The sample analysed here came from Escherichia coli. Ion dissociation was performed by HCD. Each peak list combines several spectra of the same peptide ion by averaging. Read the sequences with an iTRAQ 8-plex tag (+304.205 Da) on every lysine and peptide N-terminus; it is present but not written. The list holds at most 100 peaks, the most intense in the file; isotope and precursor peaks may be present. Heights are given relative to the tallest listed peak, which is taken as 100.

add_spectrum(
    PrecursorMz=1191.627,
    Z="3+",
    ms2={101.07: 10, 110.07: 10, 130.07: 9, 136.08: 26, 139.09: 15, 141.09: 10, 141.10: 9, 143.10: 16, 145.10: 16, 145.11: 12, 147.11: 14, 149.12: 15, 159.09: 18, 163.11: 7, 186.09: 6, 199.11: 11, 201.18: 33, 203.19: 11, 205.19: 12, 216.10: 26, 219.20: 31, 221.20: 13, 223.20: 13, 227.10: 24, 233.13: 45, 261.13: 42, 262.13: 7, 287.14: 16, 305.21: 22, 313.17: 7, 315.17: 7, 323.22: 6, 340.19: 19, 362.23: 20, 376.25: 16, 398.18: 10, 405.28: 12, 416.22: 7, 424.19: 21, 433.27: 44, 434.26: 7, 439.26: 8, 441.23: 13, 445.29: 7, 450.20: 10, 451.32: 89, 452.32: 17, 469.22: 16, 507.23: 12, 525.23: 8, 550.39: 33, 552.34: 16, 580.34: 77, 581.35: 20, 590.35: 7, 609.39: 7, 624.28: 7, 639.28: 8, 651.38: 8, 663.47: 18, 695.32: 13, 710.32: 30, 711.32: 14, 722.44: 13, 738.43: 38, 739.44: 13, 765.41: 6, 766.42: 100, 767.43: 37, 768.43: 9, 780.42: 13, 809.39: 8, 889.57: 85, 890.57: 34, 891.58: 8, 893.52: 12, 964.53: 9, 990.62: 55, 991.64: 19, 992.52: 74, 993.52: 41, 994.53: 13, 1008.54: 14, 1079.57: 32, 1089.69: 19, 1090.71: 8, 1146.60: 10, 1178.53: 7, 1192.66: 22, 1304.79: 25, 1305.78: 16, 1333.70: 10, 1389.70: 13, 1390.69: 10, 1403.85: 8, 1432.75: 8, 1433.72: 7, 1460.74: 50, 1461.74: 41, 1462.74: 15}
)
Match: GAFWPEPGWGAPYYTNAVSQVTPELVK (confidence 0.99)
Modified residues: only the fixed ones; Elemental formula: C155[13C]14H246N38[15N]2O45; Calculated mass: 3571.8601 Da; Backbone bonds with an ion: 18 of 26; Protein: Outer membrane protein Slp (slp, P37194); Residues: 162-188; Species: Escherichia coli; Stretches of unproven order: P5-E6, P7-G8, W9-G10, Y13-A17, P23-E24
Fragment assignments: imm Q = 101.07, imm Y = 136.08, imm W = 159.09, NA internal = 186.09, TP internal = 199.11, TN internal = 216.10, PE internal = 227.10, PY-CO internal = 233.13, PY internal = 261.13, PY internal isotope = 262.13, TNA internal = 287.14, intact tag = 305.21, VSQ internal = 315.17, PEL internal = 340.19, b(1) = 362.23, PGWG internal = 398.18, a(2) = 405.28, SQVT internal = 416.22, PYY internal = 424.19, b(2) = 433.27, PELV internal = 439.26, TPEL internal = 441.23, y(5)^2 = 445.29, YTNA internal = 450.20, y(1) = 451.32, y(1) isotope = 452.32, PGWGA internal = 469.22, PYYT internal = 525.23, y(2) = 550.39, a(3) = 552.34, b(3) = 580.34, b(3) isotope = 581.35, y(8)^2 = 609.39, PEPGWG internal = 624.28, PYYTN internal = 639.28, y(3) = 663.47, PYYTNA internal = 710.32, PYYTNA internal isotope = 711.32, a(4) = 738.43, a(4) isotope = 739.44, b(4) = 766.42, b(4) isotope = 767.43, b(4) 2nd isotope = 768.43, y(5) = 889.57, y(5) isotope = 890.57, y(5) 2nd isotope = 891.58, a(6) = 964.53, y(6) = 990.62, y(6) isotope = 991.64, b(6) = 992.52, b(6) isotope = 993.52, b(6) 2nd isotope = 994.53, y(15)^2 = 1008.54, y(7) = 1089.69, y(7) isotope = 1090.71, b(8) = 1146.60, y(9) = 1304.79, y(9) isotope = 1305.78, b(10) = 1389.70, b(10) isotope = 1390.69, y(10) = 1403.85, a(11) = 1432.75, b(11) = 1460.74, b(11) isotope = 1461.74, b(11) 2nd isotope = 1462.74